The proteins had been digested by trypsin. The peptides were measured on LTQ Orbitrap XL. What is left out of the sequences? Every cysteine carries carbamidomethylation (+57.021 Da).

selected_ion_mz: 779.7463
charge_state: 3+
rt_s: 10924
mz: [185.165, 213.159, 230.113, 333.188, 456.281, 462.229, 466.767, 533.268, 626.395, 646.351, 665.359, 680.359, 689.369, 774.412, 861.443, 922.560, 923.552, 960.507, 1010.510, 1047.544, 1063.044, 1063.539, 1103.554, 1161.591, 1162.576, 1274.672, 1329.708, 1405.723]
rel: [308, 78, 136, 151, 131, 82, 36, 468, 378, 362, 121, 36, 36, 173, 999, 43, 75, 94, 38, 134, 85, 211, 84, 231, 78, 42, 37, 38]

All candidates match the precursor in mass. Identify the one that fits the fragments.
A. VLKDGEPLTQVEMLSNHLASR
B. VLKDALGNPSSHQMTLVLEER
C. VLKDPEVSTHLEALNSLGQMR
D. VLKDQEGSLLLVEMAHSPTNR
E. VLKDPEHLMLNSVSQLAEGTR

E, peptide VLKDPEHLMLNSVSQLAEGTR. b and y ions that find a matching peak: 4 for A, 3 for B, 3 for C, 3 for D and 16 for E.

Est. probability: 99%
Ion assignments:
y3	333.188
y4	462.229
y5	533.268
y6	646.351
y7	774.412
y8	861.443
y9	960.507
y10	1047.544
y11	1161.591
y12	1274.672
y13	1405.723
y19^2	1063.044
b2	213.159
b4	456.281
b8^2	466.767
b12^2	689.369
b6-17	665.359
b12-18^2	680.359
a2	185.165
y19^2 iso1	1063.539